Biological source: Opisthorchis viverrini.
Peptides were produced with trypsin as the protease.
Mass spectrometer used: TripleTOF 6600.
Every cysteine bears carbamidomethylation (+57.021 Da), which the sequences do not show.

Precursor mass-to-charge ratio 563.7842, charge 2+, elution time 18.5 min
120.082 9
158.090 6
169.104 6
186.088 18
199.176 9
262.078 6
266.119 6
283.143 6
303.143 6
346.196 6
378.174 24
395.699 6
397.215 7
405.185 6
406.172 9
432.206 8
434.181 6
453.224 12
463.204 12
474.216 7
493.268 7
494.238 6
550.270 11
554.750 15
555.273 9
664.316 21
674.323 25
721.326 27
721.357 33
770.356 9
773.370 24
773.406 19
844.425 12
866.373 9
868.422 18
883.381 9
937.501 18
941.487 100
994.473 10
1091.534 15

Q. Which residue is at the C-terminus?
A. Arginine, written R.

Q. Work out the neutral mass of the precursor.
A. The calculation (m/z − 1.00728) × 2 returns 1125.554 Da.

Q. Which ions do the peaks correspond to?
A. 432.206 y(3) +CPR; 674.323 y(5) +EI; 773.406 y(6) +V; 844.425 y(7) +A; 941.487 y(8) +P; 186.088 b(2) +AN; 283.143 b(3) +P; 266.119 b(3)-NH3; 158.090 a(2); 555.273 parent-NH3++; 397.215 internal-PAVE

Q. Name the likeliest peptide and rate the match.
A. ANPAVEICPR - near certain, 99%

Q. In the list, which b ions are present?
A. b2 and b3.

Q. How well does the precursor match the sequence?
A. By calculation the m/z is 563.7873, which means an error of -5.5 ppm.